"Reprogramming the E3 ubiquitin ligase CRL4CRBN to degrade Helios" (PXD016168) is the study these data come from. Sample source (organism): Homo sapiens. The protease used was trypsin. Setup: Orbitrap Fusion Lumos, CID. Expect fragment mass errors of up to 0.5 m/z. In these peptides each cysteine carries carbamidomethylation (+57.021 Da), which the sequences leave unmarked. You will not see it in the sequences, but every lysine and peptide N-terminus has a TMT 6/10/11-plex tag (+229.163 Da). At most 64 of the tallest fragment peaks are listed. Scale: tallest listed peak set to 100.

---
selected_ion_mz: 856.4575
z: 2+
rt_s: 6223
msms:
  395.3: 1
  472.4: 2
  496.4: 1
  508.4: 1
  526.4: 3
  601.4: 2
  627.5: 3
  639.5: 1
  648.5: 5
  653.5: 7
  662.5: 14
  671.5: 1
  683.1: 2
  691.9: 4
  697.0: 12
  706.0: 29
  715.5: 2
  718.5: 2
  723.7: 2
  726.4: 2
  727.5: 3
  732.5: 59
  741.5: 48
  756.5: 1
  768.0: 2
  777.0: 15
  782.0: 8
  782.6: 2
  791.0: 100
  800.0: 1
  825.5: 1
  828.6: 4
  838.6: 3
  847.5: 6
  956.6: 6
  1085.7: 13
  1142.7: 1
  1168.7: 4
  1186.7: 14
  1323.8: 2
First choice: LEENLQETHSAVL
Reliability: 99%
PTMs: only the fixed ones
Elemental formula: C71[13C]4H123N18[15N]O26
Precursor mass error: +0.8 ppm
Intensity explained: 84%
Source protein: Solute carrier family 35 member F2 (SLC35F2, Q8IXU6)
Location: 362-374
Organism: Homo sapiens
Ion assignments:
472.4: b(2)
526.4: y(5)
601.4: b(3)
627.5: y(6)
662.5: b(9)^2+
697.0: b(10)-H2O^2+
706.0: b(10)^2+
715.5: b(4)
732.5: b(11)-H2O^2+
741.5: b(11)^2+
782.0: b(12)-H2O^2+
791.0: b(12)^2+
828.6: b(5)
847.5: precursor-H2O^2+
956.6: b(6)
1085.7: b(7)
1168.7: b(8)-H2O
1186.7: b(8)
1323.8: b(9)